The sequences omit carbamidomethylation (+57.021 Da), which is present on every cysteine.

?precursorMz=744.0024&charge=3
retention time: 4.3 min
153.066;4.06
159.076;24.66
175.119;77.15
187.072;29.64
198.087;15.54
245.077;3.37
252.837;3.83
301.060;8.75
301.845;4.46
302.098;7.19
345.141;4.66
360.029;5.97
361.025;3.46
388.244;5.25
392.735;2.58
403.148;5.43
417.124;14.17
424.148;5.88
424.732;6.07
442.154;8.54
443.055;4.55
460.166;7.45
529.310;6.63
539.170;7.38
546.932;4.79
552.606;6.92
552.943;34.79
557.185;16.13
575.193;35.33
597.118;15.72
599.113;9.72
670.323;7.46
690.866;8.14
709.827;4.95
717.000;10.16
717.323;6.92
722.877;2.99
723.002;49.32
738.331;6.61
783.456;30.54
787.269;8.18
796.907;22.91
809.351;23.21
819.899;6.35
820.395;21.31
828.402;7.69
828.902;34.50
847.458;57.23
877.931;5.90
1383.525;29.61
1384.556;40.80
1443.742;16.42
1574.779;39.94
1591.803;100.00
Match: GTGEDDPDTSRHDIM[Oxidation]AQGRR
Match probability: 90%
PTMs: oxidation on M15; Elemental formula: C86H140N32O36S; Error: +1.1 ppm; Intensity explained: 52%; Cleavages seen: 8 of 19; Organism: Sordaria macrospora; Observed mass: 2228.985 Da; Order not fixed by the main ion series: G1-T2, G3-E4, P7-D8, T9-D13, I14-Q17, G18-R19
Peak assignments: b2 159.08, y1 175.12, b3-H2O 198.09, int GED 302.10, b4 345.14, y3 388.24, int TGED 403.15, int GEDD 417.12, b5-H2O 442.15, b5 460.17, b6-H2O 557.19, b6 575.19, precursor-NH3+++ 738.33, y7-CH4SO 783.46, b8 787.27, y14-NH3++ 819.90, y14++ 828.40, y7 847.46, b13 1383.53, y12 1443.74, y14-CH4SO 1591.80

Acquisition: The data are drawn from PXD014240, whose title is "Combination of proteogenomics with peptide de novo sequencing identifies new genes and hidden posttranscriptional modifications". This sample is of Sordaria macrospora origin. The sample: strain: R19027 (wild type); genotype: wild type; genome: PRJNA391581; material: mycelium; time: 7 days; medium: BMM liquid medium; method: trypsin digestion, pH 8. The proteins were cleaved with trypsin.